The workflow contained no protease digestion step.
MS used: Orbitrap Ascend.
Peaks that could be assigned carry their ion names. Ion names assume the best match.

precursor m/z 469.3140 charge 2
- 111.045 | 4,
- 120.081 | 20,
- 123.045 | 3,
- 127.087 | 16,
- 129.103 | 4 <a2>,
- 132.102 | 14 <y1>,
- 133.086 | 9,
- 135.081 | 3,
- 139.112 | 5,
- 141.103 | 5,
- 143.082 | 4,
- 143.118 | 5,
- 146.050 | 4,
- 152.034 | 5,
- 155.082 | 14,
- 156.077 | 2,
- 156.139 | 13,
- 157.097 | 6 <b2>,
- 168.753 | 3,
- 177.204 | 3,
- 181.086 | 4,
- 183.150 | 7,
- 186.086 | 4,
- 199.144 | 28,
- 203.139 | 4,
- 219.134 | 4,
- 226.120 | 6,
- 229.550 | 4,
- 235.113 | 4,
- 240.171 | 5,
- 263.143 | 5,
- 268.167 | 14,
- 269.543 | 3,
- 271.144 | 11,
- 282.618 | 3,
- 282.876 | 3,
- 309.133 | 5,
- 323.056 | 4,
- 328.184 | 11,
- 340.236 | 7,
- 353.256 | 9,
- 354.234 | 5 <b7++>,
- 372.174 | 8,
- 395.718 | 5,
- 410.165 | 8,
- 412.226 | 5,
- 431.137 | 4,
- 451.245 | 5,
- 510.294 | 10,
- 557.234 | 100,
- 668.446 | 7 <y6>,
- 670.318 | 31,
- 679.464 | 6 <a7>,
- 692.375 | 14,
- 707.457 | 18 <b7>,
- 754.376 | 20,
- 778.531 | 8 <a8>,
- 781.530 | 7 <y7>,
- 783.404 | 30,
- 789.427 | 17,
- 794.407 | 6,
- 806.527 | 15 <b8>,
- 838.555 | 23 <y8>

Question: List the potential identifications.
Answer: VGLARPLVL (confidence 99%)

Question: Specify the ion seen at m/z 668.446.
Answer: You are looking at y6 at m/z 668.446, which corresponds to the last 6 residues (ARPLVL), charge 1+.

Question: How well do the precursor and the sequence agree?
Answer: Calculated m/z 469.3133 implies an error of +1.5 ppm.

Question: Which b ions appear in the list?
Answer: b2, b7 and b8.

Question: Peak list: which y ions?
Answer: y1, y6, y7 and y8.